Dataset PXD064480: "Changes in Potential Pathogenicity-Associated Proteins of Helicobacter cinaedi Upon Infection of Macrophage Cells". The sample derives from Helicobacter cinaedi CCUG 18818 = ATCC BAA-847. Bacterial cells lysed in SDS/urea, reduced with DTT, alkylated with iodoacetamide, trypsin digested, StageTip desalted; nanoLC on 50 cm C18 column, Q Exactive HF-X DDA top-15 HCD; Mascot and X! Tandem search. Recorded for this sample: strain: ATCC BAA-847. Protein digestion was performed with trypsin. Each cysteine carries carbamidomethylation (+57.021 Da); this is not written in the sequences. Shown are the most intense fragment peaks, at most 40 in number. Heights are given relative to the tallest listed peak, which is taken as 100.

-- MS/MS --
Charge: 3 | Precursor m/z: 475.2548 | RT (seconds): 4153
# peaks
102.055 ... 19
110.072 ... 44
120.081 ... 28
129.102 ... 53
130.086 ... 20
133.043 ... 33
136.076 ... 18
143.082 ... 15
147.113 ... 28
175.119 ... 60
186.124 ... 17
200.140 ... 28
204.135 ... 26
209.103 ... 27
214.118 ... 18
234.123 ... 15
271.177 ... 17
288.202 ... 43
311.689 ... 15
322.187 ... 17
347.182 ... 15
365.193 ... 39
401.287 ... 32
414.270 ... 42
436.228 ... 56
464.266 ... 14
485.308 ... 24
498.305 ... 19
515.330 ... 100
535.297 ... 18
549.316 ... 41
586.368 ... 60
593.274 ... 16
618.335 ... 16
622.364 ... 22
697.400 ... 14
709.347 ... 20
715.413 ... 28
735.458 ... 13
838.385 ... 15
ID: NIHALCEANILR (confidence 99%)
Modifications: only the fixed ones | Elemental formula: C60H102N20O18S | Calculated monoisotopic mass: 1422.7402 Da | Precursor error: +1.7 ppm | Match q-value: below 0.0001 | From protein: Peroxide stress regulator (HCBAA847_0182, A0AAI8QFZ8) | Taxon: Helicobacter cinaedi
Peak assignments: 175.119 (y1+) | 288.202 (y2+) | 401.287 (y3+) | 515.330 (y4+) | 586.368 (y5+) | 715.413 (y6+) | 365.193 (b3+) | 436.228 (b4+) | 549.316 (b5+) | 709.347 (b6+) | 838.385 (b7+) | 271.177 (y2-NH3+) | 498.305 (y4-NH3+) | 697.400 (y6-H2O+) | 347.182 (b3-H2O+) | 200.140 (a2+) | 209.103 (internal HA) | 322.187 (internal IHA) | 102.055 (imm(E)) | 110.072 (imm(H)) | 133.043 (imm(C(cam)))